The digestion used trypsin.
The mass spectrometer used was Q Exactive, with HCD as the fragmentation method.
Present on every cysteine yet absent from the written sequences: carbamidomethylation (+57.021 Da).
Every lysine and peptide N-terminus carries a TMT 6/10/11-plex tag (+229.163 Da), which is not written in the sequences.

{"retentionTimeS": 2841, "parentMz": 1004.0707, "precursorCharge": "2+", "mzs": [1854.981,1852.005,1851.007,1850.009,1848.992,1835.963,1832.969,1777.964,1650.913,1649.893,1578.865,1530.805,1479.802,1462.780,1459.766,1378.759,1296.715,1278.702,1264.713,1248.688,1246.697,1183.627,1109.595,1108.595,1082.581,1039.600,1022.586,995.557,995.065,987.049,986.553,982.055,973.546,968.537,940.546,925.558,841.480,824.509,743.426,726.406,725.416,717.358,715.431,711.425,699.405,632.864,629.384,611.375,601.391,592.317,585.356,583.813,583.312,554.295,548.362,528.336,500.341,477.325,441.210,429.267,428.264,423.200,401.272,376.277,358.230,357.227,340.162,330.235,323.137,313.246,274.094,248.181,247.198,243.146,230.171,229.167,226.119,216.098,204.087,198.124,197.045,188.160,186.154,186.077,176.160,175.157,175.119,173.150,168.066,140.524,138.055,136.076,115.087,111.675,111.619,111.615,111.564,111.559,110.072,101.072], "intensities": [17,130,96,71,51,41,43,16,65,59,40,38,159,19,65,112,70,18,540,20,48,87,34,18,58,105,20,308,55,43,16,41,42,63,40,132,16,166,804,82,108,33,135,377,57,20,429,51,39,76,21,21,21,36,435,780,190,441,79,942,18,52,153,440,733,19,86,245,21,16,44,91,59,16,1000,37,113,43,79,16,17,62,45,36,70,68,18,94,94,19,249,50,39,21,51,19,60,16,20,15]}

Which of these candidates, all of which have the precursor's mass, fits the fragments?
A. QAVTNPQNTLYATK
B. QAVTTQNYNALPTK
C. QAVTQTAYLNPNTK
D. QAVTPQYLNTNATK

The answer is A.

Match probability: 99%
Fragment assignments:
- 230.171: tag ion
- 429.267: b2
- 743.426: b5
- 528.336: b3
- 358.230: b1
- 1264.713: y9
- 477.325: y2
- 376.277: y1
- 548.362: y3
- 629.384: b4
- 711.425: y4
- 995.557: precursor-NH3 2+
- 330.235: a1
- 500.341: a3
- 824.509: y5
- 1479.802: y11
- 401.272: a2
- 715.431: a5
- 925.558: y6
- 226.119: internal-PQ
- 1378.759: y10
- 725.416: b5-H2O
- 1039.600: y7
- 1183.627: b9
- 340.162: internal-NPQ
- 726.406: b5-NH3
- 441.210: internal-TNPQ
- 1296.715: b10
- 1459.766: b11
- 968.537: b7
- 1082.581: b8
- 995.065: precursor-H2O 2+
- 611.375: b4-H2O
- 136.076: Y immonium
- 1246.697: y9-H2O
- 216.098: internal-TN
- 940.546: a7
- 1578.865: y12
- 601.391: a4
- 1530.805: b12
- 554.295: internal-PQNTL
- 717.358: internal-PQNTLY
- 632.864: y9 2+
- 1462.780: y11-NH3
- 1278.702: b10-H2O
- 198.124: internal-PQ-CO
- 101.072: Q immonium